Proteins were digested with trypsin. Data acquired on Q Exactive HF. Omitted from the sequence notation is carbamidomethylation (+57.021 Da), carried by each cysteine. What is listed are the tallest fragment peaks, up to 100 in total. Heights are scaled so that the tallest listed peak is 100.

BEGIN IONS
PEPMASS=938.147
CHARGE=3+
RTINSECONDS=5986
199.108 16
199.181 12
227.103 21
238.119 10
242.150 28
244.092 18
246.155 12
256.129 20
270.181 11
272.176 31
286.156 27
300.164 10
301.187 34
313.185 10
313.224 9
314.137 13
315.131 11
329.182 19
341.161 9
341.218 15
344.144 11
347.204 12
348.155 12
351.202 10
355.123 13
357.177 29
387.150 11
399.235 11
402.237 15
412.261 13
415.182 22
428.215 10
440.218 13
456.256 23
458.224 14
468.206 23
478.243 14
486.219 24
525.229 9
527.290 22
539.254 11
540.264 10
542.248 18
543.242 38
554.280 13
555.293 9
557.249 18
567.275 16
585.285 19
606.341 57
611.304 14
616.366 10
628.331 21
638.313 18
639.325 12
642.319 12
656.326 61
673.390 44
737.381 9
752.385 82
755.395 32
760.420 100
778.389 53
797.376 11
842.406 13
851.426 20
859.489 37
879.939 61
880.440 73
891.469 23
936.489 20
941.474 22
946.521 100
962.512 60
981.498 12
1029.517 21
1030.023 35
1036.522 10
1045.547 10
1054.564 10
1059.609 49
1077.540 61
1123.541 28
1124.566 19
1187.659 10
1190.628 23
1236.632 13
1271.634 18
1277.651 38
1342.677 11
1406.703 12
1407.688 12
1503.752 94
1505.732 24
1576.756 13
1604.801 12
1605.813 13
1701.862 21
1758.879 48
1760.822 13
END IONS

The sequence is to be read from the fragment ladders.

The precursor, m/z 938.147 with charge state 3+, has neutral mass 2811.419 Da.

Beginning at water plus a proton (19.018), read the y ions from the C-terminus:
y2 246.155: +227.137 = a gap consistent with A + R, or L/I + N, or Q + V
y3 347.204: +101.049 = T
y4 478.243: +131.039 = M
y5 606.341: +128.098 = K
y7 778.389: +172.048 = a gap consistent with D + G
y8 891.469: +113.080 = L/I
y9 962.512: +71.043 = A
y10 1077.540: +115.028 = D
y11 1190.628: +113.088 = L/I
y12 1277.651: +87.023 = S
y13 1406.703: +129.052 = E
y14 1503.752: +97.049 = P
y15 1604.801: +101.049 = T
y16 1701.862: +97.061 = P
y17 1758.879: +57.017 = G
Last y ion to MH+: 1053.55 = unidentified residues

For the b series, read from the N-terminus and start from a proton (1.007):
b? 415.182: +414.175 = unidentified residues
b? 486.219: +71.037 = A
b? 543.242: +57.023 = G
b? 656.326: +113.084 = L/I
b? 755.395: +99.069 = V
b? 941.474: +186.079 = W
b? 1054.564: +113.090 = L/I

Reading, N- to C-terminus: <414.175>AGLVWLGPTPESLDAL<172.048>KMT<227.137> (unresolved stretches are given as masses). Each L may be isoleucine.

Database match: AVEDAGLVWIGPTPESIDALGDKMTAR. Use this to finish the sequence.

Gap 414.175 -> AVED (414.175)
Gap 172.048 -> GD (172.048)
Gap 227.137 -> AR (227.138)
Calculated mass 2811.411 Da; observed 2811.419 Da.

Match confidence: 99%
Assigned peaks:
1503.752,y14
752.385,y14++
880.440,y17++ iso1
879.939,y17++
656.326,b7
1077.540,y10
962.512,y9
606.341,y5
778.389,y7
1758.879,y17
1277.651,y12
543.242,b6
1030.023,y19++ iso1
755.395,b8
357.177,internal DAGL
242.150,internal AGL
286.156,internal VW
486.219,b5
891.469,y8
468.206,b5-H2O
1190.628,y11
941.474,b9
415.182,b4
1701.862,y16
1029.517,y19++
227.103,internal PE
628.331,a7
936.489,y18++
256.129,internal GPT
851.426,y16++
244.092,internal DAG
638.313,b7-H2O
542.248,internal PESID
199.108,internal PT
341.218,internal AGLV
478.243,y4
458.224,a5
314.137,internal PES
1605.813,y15 iso1
246.155,y2
639.325,y12++
347.204,y3
1406.703,y13
1604.801,y15
270.181,internal GLV
344.144,internal VED
1054.564,b10
238.119,internal GPT-H2O
525.229,b6-H2O
737.381,b8-H2O